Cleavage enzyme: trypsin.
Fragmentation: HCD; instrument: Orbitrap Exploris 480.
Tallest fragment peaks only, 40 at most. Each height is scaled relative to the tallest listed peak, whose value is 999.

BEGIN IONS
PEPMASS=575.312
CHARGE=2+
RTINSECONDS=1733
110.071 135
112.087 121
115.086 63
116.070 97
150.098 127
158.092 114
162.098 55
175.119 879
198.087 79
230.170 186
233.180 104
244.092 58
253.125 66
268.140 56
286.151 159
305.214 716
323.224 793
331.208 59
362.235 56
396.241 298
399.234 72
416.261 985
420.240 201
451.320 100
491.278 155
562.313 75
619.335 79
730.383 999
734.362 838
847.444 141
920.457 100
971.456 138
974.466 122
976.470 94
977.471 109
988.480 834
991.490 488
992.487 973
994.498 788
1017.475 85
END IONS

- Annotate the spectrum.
  y1 = 175.119, y3 = 416.261, y7 = 730.383, b1 = 420.240, b2 = 491.278, b3 = 562.313, b4 = 619.335, b5 = 734.362, b6 = 847.444, y1-NH3 = 158.092, y2-NH3 = 286.151, y3-NH3 = 399.234, internal-AGD = 244.092, immonium R-NH3 = 112.087, whole tag = 305.214

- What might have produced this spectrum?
  (+304.21)-N(+0.98)AAGDLQR, 99%

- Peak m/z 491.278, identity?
  The peak at m/z 491.278 is the ion b2, which here means the first 2 residues (NA), charge 1+.

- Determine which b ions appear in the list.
  b1, b2, b3, b4, b5 and b6.

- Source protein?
  IgGFc-binding protein (FCGBP, Q9Y6R7), residues 4902 to 4909.